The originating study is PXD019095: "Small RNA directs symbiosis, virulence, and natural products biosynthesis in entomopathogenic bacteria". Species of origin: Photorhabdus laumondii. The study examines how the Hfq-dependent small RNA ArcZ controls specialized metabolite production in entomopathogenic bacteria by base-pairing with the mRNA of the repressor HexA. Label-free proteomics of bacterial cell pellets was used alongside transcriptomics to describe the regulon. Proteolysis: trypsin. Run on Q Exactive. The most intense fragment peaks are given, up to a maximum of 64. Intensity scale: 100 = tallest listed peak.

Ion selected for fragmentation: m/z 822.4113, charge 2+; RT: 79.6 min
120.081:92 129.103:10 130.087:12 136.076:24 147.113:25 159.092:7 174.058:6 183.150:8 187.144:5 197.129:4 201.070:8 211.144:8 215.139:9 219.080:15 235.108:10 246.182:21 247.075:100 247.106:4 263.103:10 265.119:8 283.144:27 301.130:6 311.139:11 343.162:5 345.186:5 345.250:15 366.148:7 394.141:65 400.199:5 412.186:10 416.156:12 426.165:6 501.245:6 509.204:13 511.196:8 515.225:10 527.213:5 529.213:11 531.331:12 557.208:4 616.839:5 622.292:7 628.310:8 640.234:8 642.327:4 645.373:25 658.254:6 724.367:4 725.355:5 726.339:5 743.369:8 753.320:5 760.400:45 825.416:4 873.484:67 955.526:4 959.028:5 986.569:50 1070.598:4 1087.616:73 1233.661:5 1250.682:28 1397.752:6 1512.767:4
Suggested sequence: MDFYTLLDNWVVK (near certain, 99%)
Mods: none; Elemental formula: C78H114N16O21S; Precursor mass error: +0.9 ppm; Intensity explained: 88%; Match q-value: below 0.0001; Protein: Type I-F CRISPR-associated protein Csy3 (csy3, A0A6L9JLR9); Neutral mass: 1642.808 Da
Marked peaks:
ion	m/z
y1	147.113
y2	246.182
y3	345.250
y4	531.331
y5	645.373
y6	760.400
y7	873.484
y8	986.569
y9	1087.616
y10	1250.682
y11	1397.752
y12	1512.767
b2	247.075
b3	394.141
b4	557.208
b5	658.254
y1-H2O	129.103
y1-NH3	130.087
y6-NH3	743.369
y9-NH3	1070.598
y10-NH3	1233.661
y10-H2O++	616.839
a2	219.080
a3	366.148
a4	529.213
int TL-CO	187.144
int TL-H2O	197.129
int TL	215.139
int DF-CO	235.108
int YT-H2O	247.106
int DF	263.103
int YT	265.119
int FY-CO	283.144
int NW	301.130
int FY	311.139
int LDN	343.162
int NWV	400.199
int FYT	412.186
int DNW	416.156
int DFY	426.165
int DNWV	515.225
int DFYT	527.213
imm. F	120.081
imm. Y	136.076
imm. W	159.092